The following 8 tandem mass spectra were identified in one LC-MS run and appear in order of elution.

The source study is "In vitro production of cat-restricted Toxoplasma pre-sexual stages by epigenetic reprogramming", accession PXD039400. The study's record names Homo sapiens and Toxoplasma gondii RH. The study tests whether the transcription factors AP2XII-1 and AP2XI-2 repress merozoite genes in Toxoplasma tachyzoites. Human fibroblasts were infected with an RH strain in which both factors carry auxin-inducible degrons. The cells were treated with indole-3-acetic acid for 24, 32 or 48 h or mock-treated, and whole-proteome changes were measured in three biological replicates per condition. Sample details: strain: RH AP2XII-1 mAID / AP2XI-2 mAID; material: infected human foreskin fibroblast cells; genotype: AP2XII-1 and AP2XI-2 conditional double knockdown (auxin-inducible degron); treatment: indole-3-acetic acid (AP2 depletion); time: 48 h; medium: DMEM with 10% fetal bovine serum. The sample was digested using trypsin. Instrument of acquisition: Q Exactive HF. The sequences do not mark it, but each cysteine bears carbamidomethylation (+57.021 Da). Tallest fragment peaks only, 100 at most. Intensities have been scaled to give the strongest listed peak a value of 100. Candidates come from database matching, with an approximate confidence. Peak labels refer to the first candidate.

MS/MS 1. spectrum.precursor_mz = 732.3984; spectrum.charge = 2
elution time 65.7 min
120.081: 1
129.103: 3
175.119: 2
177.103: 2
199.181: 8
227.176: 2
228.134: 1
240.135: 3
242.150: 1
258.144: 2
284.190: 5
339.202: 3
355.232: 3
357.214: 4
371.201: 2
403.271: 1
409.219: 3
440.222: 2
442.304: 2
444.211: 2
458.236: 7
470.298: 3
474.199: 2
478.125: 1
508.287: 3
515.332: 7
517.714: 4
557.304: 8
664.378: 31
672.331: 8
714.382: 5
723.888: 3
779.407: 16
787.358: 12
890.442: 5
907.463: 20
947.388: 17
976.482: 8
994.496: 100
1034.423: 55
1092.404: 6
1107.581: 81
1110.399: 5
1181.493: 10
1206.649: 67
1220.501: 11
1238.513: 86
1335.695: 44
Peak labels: immonium F at 120.081, y1 at 175.119, b2-H2O at 240.135, b2 at 258.144, b3-H2O at 339.202, b3 at 357.214, y3 at 409.219, a4 at 442.304, internal LSQD at 444.211, b4 at 470.298, y4 at 508.287, y6 at 664.378, parent-NH3++ at 723.888, y7 at 779.407, y8-NH3 at 890.442, y8 at 907.463, y9-H2O at 976.482, y9 at 994.496, y10 at 1107.581, y11 at 1206.649, y12 at 1335.695
Rank 1: KEVLSQDGVVFSR
How sure: 99%
Elemental formula: C64H106N18O21; Calculated monoisotopic mass: 1462.7780 Da; Error: +2.9 ppm; Neutral mass: 1462.782 Da

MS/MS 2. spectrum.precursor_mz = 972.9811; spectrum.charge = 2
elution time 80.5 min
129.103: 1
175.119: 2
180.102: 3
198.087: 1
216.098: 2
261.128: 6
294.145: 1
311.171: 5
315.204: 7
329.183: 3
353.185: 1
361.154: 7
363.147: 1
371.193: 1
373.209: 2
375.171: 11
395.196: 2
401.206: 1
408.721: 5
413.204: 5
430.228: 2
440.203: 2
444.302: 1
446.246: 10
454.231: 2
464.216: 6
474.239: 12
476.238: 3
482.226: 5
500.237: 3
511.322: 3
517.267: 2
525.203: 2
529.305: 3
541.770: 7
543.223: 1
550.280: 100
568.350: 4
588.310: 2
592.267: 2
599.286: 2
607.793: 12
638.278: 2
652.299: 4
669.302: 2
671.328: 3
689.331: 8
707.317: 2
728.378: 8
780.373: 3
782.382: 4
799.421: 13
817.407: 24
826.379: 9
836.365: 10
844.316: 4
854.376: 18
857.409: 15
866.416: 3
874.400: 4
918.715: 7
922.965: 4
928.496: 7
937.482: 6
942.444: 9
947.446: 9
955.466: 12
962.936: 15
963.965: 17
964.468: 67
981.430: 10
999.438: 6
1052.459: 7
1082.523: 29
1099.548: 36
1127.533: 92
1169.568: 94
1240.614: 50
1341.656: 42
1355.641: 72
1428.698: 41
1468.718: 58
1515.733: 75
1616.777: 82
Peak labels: y1-H2O at 129.103, b2-H2O at 198.087, b2 at 216.098, b3-H2O at 311.171, b3 at 329.183, y3 at 373.209, b4-NH3 at 413.204, b4 at 430.228, b5-NH3 at 500.237, b5 at 517.267, y4 at 529.305, internal FQCR at 592.267, y10++ at 671.328, y5 at 689.331, y6 at 817.407, y7-NH3 at 947.446, parent-H2O++ at 963.965, y7 at 964.468, y8 at 1127.533, y9 at 1240.614, y10 at 1341.656, y11 at 1428.698, y12 at 1515.733, y13 at 1616.777
Rank 1: QSLTSSTLYFQCRPEK
How sure: 99%
Elemental formula: C84H133N23O28S; Calculated monoisotopic mass: 1943.9411 Da; Error: +3.4 ppm; Neutral mass: 1943.948 Da

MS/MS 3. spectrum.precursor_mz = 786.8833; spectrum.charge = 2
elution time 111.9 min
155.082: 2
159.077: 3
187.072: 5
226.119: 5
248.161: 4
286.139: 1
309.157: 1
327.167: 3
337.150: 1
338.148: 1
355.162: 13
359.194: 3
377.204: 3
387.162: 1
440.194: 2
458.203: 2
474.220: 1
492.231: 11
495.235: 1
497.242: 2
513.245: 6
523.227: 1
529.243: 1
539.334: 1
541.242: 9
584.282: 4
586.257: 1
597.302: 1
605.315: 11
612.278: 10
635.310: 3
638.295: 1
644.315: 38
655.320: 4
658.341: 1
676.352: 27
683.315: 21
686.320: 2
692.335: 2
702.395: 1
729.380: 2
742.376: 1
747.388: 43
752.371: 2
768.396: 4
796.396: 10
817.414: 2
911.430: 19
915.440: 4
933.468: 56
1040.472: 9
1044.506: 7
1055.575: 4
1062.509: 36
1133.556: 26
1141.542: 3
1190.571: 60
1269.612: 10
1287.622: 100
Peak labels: internal PG at 155.082, a2 at 159.077, b2 at 187.072, internal PGA at 226.119, y2 at 248.161, b3 at 286.139, internal PGAE at 355.162, y3-H2O at 359.194, y3 at 377.204, internal AEWA at 458.203, y4-H2O at 474.220, y4 at 492.231, internal PGAEW at 541.242, y5 at 605.315, internal PGAEWA at 612.278, y12-H2O++ at 635.310, y12++ at 644.315, y6-H2O at 658.341, y6 at 676.352, y7 at 747.388, y8 at 933.468, y9-H2O at 1044.506, y9 at 1062.509, y10 at 1133.556, y11 at 1190.571, y12-H2O at 1269.612, y12 at 1287.622
Rank 1: DAVPGAEWAAIDETK
How sure: 99%
Elemental formula: C69H105N17O25; Calculated monoisotopic mass: 1571.7468 Da; Error: +3.4 ppm; Neutral mass: 1571.752 Da

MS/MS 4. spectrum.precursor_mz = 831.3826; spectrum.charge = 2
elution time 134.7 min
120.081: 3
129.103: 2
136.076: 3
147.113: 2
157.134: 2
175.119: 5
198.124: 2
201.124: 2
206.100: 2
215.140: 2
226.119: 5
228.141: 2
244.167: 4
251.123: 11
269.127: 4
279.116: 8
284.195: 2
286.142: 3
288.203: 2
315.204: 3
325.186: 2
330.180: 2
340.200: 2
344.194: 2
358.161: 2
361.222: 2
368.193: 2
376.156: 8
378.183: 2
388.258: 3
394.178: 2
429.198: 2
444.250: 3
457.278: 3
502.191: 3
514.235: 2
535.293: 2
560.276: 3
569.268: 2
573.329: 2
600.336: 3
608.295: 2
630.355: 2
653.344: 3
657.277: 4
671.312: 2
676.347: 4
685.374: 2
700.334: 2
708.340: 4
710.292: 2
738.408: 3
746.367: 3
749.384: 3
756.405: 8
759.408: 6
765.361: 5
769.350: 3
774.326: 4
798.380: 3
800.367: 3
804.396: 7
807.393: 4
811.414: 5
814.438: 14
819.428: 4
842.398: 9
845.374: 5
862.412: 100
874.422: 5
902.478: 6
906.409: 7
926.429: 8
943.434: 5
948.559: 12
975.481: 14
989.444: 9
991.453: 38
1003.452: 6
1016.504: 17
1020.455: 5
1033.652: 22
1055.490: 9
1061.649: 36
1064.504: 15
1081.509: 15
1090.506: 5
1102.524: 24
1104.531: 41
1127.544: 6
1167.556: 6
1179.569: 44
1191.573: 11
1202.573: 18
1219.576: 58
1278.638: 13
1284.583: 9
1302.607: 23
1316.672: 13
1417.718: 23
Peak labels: immonium F at 120.081, y1-H2O at 129.103, y1 at 147.113, y2-NH3 at 201.124, a2 at 251.123, b2 at 279.116, b3 at 378.183, y4 at 388.258, y5 at 535.293, y6-CH4SO at 600.336, y7 at 811.414, y8 at 926.429, y9 at 1055.490, y11 at 1284.583
Rank 1: MFVTQEDFEM[Oxidation]AVAK
How sure: 90%
Elemental formula: C73H112N16O24S2; Calculated monoisotopic mass: 1660.7477 Da; Error: +1.8 ppm; Neutral mass: 1660.751 Da

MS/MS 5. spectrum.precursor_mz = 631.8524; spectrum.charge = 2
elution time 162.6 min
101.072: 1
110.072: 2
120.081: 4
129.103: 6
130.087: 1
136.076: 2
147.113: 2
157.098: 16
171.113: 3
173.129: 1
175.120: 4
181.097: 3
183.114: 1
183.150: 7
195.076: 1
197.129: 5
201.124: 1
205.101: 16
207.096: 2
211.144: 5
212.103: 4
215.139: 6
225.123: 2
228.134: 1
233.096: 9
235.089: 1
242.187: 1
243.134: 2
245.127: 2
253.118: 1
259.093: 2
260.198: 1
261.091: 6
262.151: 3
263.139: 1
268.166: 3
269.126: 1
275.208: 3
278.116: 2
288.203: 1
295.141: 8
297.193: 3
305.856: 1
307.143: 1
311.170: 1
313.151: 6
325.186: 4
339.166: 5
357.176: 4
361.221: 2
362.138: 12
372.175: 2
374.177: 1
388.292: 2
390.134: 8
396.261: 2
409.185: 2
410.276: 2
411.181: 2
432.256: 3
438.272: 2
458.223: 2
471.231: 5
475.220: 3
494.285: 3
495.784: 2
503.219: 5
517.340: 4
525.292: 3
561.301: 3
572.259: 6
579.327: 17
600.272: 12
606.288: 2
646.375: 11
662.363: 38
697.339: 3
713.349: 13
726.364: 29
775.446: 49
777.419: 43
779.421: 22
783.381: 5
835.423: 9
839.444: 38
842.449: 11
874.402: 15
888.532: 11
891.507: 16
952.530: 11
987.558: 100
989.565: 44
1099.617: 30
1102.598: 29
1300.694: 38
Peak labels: immonium F at 120.081, a2 at 129.103, b2 at 157.098, y1 at 175.120, y2-NH3 at 245.127, y2 at 262.151, b4 at 311.170, y3 at 361.221, y4 at 432.256, y9++ at 525.292, y5 at 579.327, y6-CH4SO at 662.363, y6 at 726.364, y7-CH4SO at 775.446, y7 at 839.444, y8-CH4SO at 888.532, y8 at 952.530
Rank 1: VGGPLLM[Oxidation]FAVSR
How sure: 99%
Elemental formula: C57H95N15O15S; Calculated monoisotopic mass: 1261.6853 Da; Error: +3.9 ppm; Neutral mass: 1261.690 Da

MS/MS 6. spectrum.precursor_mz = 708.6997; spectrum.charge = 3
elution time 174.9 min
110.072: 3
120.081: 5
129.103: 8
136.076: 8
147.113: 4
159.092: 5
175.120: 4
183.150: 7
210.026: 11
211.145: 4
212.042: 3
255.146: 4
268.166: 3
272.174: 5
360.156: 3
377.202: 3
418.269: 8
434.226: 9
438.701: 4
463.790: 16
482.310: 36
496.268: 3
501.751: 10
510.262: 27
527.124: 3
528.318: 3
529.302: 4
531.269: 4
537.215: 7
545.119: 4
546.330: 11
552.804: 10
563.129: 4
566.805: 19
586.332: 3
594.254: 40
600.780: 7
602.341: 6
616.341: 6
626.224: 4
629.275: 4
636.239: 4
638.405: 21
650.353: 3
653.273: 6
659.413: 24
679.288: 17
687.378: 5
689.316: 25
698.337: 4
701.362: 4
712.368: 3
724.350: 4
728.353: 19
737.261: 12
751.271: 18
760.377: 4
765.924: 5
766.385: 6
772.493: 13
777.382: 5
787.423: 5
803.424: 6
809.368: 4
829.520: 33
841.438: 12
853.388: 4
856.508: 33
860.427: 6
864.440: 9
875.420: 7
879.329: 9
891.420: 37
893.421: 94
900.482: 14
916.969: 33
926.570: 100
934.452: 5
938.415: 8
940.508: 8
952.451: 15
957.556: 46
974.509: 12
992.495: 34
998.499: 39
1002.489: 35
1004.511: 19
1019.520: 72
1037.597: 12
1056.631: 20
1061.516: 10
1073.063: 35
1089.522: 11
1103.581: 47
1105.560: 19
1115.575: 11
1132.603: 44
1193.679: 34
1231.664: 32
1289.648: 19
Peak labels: y1-H2O at 129.103, immonium Y at 136.076, y1 at 147.113, immonium W at 159.092, y3 at 377.202, y4 at 434.226, y7-NH3++ at 438.701, b8-NH3++ at 501.751, b8++ at 510.262, b9++ at 566.805, y5 at 594.254, b10++ at 616.341, b12++ at 765.924, y14++ at 860.427, y7-H2O at 875.420, y7 at 893.421, y15++ at 916.969, y8 at 992.495, y16++ at 998.499, b8-NH3 at 1002.489, b8 at 1019.520, y9 at 1105.560, b9-NH3 at 1115.575, b9 at 1132.603, b10 at 1231.664
Rank 1: KYIDRDLDLVWLCGTEK
How sure: 99%
Elemental formula: C95H150N24O29S; Calculated monoisotopic mass: 2123.0721 Da; Error: +2.4 ppm; Neutral mass: 2123.077 Da

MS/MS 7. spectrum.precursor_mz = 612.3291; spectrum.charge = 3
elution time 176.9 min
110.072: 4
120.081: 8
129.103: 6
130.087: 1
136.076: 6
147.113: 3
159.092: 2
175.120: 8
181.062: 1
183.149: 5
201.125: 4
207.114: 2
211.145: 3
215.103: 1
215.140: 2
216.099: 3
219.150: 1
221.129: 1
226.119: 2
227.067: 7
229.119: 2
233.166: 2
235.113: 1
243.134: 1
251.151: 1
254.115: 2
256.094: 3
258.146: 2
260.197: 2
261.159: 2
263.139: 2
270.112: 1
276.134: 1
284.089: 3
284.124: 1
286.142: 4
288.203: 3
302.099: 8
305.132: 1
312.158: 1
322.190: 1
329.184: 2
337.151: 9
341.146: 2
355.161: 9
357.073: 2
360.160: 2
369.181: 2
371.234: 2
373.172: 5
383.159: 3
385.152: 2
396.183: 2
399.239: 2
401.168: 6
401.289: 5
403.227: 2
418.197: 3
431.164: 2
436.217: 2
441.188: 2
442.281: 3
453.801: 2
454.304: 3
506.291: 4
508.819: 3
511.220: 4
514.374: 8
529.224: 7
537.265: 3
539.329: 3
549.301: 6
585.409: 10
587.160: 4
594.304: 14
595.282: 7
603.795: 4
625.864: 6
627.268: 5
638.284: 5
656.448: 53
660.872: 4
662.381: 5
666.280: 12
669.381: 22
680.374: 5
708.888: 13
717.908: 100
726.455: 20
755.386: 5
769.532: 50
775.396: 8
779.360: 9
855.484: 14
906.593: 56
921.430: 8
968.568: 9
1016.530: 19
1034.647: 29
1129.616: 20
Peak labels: immonium H at 110.072, y1 at 175.120, b2-H2O at 227.067, internal HL at 251.151, b3-H2O at 284.089, y2 at 288.203, b3 at 302.099, internal HLA at 322.190, a4 at 373.172, b4-H2O at 383.159, b4 at 401.168, y3 at 401.289, y8++ at 453.801, y4 at 514.374, internal PSSEQ at 529.224, y5 at 585.409, y11++ at 625.864, y6 at 656.448, y12-NH3++ at 660.872, y12++ at 669.381, y13++ at 717.908, y7 at 769.532, y8 at 906.593, y9 at 1034.647
Rank 1: EDGVPSSEQHLAAILLR
How sure: 99%
Elemental formula: C79H131N23O27; Calculated monoisotopic mass: 1833.9585 Da; Error: +3.8 ppm; Neutral mass: 1833.965 Da

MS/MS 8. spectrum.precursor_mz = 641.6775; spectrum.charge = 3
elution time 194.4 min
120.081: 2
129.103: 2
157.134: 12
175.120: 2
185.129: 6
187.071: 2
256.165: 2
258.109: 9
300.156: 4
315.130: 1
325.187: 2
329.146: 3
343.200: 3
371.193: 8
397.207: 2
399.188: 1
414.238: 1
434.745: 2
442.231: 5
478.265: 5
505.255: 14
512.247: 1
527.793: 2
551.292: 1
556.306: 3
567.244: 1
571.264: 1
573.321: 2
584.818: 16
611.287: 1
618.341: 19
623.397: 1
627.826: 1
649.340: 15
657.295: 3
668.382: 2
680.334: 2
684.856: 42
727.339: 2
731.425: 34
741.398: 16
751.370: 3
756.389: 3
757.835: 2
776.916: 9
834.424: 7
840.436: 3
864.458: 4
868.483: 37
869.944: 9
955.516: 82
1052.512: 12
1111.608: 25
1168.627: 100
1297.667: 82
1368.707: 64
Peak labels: a2 at 157.134, y1 at 175.120, b2 at 185.129, internal AD at 187.071, b3 at 256.165, internal ADA at 258.109, internal IAD at 300.156, internal AEGG at 315.130, a4 at 343.200, b4 at 371.193, a5 at 414.238, y7++ at 434.745, b5 at 442.231, y8++ at 478.265, y4 at 505.255, y9++ at 527.793, y10++ at 556.306, y11++ at 584.818, y5 at 618.341, y12++ at 649.340, y13++ at 684.856, y6 at 731.425, y14++ at 741.398, y15++ at 776.916, y16++ at 834.424, y7 at 868.483, y17++ at 869.944, y8 at 955.516, y10 at 1111.608, y11 at 1168.627, y12 at 1297.667, y13 at 1368.707
Rank 1: AIADALAEGGVSHLICVAR
How sure: 99%
Elemental formula: C82H139N25O26S; Calculated monoisotopic mass: 1922.0044 Da; Error: +3.3 ppm; Neutral mass: 1922.011 Da